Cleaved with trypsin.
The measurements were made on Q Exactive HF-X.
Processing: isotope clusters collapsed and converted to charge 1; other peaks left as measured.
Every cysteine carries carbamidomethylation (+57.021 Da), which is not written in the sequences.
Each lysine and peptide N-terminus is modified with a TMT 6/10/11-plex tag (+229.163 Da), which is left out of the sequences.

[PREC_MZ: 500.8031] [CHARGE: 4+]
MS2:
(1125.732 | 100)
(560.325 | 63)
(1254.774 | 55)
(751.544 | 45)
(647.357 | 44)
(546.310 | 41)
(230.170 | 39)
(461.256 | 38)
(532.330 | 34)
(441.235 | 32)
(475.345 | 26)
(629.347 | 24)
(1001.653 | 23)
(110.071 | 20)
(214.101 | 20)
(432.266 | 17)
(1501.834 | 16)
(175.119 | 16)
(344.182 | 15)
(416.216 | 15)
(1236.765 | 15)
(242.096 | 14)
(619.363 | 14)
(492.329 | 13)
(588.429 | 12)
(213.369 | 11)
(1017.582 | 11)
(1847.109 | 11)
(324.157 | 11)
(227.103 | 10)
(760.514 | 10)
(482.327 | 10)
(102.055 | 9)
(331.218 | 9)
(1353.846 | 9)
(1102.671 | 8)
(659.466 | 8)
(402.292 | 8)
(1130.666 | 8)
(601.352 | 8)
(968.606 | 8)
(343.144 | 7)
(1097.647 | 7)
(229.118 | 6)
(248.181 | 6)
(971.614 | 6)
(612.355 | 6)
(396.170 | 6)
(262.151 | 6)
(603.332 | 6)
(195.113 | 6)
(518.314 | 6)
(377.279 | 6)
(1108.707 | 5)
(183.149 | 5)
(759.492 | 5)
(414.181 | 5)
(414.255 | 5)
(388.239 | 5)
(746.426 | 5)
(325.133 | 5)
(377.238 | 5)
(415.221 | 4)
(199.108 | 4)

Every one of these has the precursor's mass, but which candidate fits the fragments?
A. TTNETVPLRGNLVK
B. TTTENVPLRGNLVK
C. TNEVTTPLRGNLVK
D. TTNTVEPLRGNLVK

Answer: D

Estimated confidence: secure, 99%
Matched peaks: 102.055 Imm-E; 230.170 whole tag; 331.218 b1; 414.255 b2-H2O; 416.216 int TNTV; 432.266 b2; 475.345 y2; 518.314 a3; 546.310 b3; 588.429 y3; 612.355 b9-H2O++; 619.363 a4; 629.347 b4-H2O; 647.357 b4; 746.426 b5; 759.492 y5; 1108.707 y8-NH3; 1125.732 y8; 1236.765 y9-H2O; 1254.774 y9; 1353.846 y10